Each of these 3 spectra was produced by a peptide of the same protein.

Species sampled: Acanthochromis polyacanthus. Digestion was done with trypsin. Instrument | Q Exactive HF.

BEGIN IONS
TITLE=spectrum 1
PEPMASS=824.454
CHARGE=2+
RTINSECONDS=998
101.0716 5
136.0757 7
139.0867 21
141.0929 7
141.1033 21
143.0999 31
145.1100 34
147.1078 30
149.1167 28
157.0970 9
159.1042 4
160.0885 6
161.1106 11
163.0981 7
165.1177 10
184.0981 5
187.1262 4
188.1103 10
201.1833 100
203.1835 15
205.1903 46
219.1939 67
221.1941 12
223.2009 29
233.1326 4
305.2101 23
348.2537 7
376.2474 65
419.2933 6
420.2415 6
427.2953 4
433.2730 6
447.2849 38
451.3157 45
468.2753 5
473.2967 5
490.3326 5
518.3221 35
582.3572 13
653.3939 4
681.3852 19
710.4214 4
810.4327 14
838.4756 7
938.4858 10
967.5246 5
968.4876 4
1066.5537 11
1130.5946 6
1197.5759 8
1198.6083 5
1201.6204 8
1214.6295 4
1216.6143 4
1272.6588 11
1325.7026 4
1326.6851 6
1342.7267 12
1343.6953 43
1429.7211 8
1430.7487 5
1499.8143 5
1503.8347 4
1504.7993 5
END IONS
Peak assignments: 451.32 = y1 +K[iTRAQ8plex], 582.36 = y2 +M, 710.42 = y3 +Q, 838.48 = y4 +Q, 967.52 = y5 +E, 1130.59 = y6 +Y, 1201.62 = y7 +A, 1272.66 = y8 +A, 376.25 = b1 +[iTRAQ8plex]-A, 447.28 = b2 +A, 518.32 = b3 +A, 681.39 = b4 +Y, 810.43 = b5 +E, 938.49 = b6 +Q, 1066.55 = b7 +Q, 1197.58 = b8 +M, 348.25 = a1, 419.29 = a2, 490.33 = a3, 653.39 = a4, 101.07 = immonium Q, 136.08 = immonium Y, 305.21 = cleaved tag
Sequence: [iTRAQ8plex]-AAAYEQQMK[iTRAQ8plex]
Posterior probability: 99%
Runners-up: -

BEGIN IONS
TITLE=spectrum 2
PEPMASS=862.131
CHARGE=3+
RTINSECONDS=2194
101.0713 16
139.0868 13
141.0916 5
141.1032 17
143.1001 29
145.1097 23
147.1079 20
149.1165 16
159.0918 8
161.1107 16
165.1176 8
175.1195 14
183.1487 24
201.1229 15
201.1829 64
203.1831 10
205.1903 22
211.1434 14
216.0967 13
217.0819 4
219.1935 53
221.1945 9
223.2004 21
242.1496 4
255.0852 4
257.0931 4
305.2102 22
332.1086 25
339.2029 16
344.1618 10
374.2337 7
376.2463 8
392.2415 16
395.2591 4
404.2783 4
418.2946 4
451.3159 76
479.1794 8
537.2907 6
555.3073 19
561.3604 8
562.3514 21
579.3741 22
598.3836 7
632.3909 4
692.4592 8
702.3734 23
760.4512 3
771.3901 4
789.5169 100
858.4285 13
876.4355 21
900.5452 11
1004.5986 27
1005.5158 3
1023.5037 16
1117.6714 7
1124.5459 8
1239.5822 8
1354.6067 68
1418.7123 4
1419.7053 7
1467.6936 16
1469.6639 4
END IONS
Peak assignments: 451.32 = y1 +K[iTRAQ8plex], 579.37 = y2 +Q, 692.46 = y3 +L, 789.52 = y4 +P, 395.26 = y4^2, 1004.60 = y6 +SQ, 1117.67 = y7 +I, 392.24 = b1 +[iTRAQ8plex]-S, 555.31 = b2 +Y, 702.37 = b3 +F, 876.44 = b5 +SS, 1023.50 = b6 +F, 1124.55 = b7 +T, 1239.58 = b8 +D, 1354.61 = b9 +D, 1467.69 = b10 +I, 561.36 = y2-H2O, 562.35 = y2-NH3, 900.55 = y5-NH3, 537.29 = b2-H2O, 771.39 = b4-H2O, 858.43 = b5-H2O, 183.15 = PL-CO internal, 201.12 = IS internal, 211.14 = PL internal, 216.10 = SQ internal, 217.08 = TD internal, 242.15 = LQ internal, 332.11 = TDD internal, 339.20 = QPL internal, 101.07 = immonium Q, 305.21 = cleaved tag
Sequence: [iTRAQ8plex]-SYFSSFTDDIISQPLQK[iTRAQ8plex]
Posterior probability: 99%
Runners-up: -

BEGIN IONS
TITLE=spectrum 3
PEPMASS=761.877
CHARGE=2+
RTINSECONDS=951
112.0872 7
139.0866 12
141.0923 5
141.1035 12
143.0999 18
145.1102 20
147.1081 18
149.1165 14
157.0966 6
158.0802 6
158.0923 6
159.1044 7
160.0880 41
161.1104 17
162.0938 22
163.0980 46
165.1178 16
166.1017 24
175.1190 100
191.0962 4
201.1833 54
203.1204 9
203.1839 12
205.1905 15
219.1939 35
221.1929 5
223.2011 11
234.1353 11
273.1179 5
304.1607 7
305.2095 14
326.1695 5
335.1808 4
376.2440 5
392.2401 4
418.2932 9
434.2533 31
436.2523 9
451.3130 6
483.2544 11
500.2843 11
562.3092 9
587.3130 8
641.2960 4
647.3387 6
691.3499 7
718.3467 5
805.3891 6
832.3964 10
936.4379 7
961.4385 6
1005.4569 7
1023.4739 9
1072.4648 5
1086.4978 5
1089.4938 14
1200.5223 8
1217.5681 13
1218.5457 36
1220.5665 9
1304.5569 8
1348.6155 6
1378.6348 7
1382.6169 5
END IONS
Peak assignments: 175.12 = y1 +R, 500.28 = y4 +PLD, 587.31 = y5 +S, 718.35 = y6 +M, 832.40 = y7 +N, 961.44 = y8 +E, 1089.49 = y9 +Q, 434.25 = b1 +[iTRAQ8plex]-E, 562.31 = b2 +Q, 691.35 = b3 +E, 805.39 = b4 +N, 936.44 = b5 +M, 1023.47 = b6 +S, 1348.62 = b9 +PLD, 158.09 = y1-NH3, 273.12 = y2-NH3, 483.25 = y4-NH3, 1072.46 = y9-NH3, 1005.46 = b6-H2O, 326.17 = PLD internal, 112.09 = immonium R-NH3, 305.21 = cleaved tag
Sequence: [iTRAQ8plex]-EQENMSPLDR
Posterior probability: 99%
Runners-up: -

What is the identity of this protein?
Mitochondrial import receptor subunit TOM70 (A0A3Q1EBJ6).

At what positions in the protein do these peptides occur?
EQENMSPLDR (74-83), AAAYEQQMK (130-138), SYFSSFTDDIISQPLQK (229-245).

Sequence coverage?
36 of the 578 residues, or 6%.